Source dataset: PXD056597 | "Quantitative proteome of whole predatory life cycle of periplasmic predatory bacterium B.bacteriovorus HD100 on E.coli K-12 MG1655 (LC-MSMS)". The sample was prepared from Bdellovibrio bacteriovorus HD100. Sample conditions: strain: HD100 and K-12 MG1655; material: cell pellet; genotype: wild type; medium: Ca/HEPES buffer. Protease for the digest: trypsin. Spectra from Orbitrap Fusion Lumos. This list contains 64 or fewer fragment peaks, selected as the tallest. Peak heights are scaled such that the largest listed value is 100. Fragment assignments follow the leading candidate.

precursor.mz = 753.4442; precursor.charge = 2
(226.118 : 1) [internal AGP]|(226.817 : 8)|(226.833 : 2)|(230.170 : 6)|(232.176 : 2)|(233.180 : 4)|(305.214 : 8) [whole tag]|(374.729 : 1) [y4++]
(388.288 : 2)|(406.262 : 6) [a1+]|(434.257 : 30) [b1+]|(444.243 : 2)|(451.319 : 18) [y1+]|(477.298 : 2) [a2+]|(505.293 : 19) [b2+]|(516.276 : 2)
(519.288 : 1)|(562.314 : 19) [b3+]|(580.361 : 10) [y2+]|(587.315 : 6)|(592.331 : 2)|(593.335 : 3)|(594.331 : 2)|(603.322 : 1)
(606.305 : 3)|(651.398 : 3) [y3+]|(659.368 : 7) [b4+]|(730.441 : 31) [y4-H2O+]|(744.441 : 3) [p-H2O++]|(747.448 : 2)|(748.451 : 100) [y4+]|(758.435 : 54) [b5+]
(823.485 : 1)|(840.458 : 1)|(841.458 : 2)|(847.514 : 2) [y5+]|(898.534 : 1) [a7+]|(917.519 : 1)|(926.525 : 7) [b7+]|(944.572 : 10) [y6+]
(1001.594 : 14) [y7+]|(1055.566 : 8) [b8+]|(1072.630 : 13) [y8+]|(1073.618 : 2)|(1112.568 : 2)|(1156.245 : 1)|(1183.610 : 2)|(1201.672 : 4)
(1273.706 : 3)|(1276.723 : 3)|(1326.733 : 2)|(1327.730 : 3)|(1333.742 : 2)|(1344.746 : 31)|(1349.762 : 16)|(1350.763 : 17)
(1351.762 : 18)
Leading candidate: (tmtpro)-EAGPVPAEK(tmtpro) (firm)
Modified residues: a TMTpro tag on the N-terminus and a TMTpro tag on K9 | Mass error: -0.5 ppm | Backbone bonds with an ion: 8 of 8 | Taxon: Bdellovibrio bacteriovorus